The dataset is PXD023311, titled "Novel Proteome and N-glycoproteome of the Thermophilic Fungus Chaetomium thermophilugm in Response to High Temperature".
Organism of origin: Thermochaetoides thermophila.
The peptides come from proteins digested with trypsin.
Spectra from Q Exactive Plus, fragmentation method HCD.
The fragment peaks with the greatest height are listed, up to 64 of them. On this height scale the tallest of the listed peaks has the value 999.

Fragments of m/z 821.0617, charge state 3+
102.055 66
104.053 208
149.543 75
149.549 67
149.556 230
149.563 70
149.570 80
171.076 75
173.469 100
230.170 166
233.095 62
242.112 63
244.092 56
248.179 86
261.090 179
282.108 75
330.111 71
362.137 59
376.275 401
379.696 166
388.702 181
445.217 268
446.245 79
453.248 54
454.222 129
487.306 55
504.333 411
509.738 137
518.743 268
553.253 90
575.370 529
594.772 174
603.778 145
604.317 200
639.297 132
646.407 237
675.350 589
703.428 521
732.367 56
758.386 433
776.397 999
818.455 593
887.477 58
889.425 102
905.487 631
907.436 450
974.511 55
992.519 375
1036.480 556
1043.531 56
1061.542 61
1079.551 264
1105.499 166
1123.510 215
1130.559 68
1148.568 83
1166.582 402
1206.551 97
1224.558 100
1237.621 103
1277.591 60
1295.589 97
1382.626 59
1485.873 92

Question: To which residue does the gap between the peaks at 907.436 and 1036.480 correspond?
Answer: Gap 129.044: glutamate (E), residue mass 129.043.

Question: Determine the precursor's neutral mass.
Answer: First m/z − 1.00728, then × 3: 2460.163 Da.

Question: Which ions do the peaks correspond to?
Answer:
y1 376.275
y2 504.333
y3 575.370
y4 646.407
y5 703.428
y6 818.455
y7 905.487
y7++ 453.248
y8 992.519
y9 1079.551
y10 1166.582
y11 1237.621
b2 446.245
b4 604.317
b5 675.350
b6 776.397
b7 907.436
b8 1036.480
b9 1123.510
b10 1224.558
b11 1295.589
b12 1382.626
y2-NH3 487.306
y7-H2O 887.477
y8-H2O 974.511
y9-H2O 1061.542
y10-H2O 1148.568
b6-H2O 758.386
b7-H2O 889.425
b9-H2O 1105.499
b10-H2O 1206.551
b11-H2O 1277.591
internal TM 233.095
internal N(deam)GA 244.092
internal ME 261.090
internal TME 362.137
imm. E 102.055
imm. M 104.053
cleaved tag 230.170

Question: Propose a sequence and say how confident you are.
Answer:
1. (tmt)-TDSAATMESTASSSSN(deam)GAAQK(tmt), 99%

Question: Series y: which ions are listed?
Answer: y1, y2, y3, y4, y5, y6, y7, y8, y9, y10 and y11.

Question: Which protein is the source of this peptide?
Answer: Deoxyuridine 5'-triphosphate nucleotidohydrolase (CTHT_0061030, G0SF72, Chaetomium thermophilum), residues 27 to 47.

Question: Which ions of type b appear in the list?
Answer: b2, b4, b5, b6, b7, b8, b9, b10, b11 and b12.

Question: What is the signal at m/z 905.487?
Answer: Peak at m/z 905.487, assigned y7: the last 7 residues (SNGAAQK), charge 1+.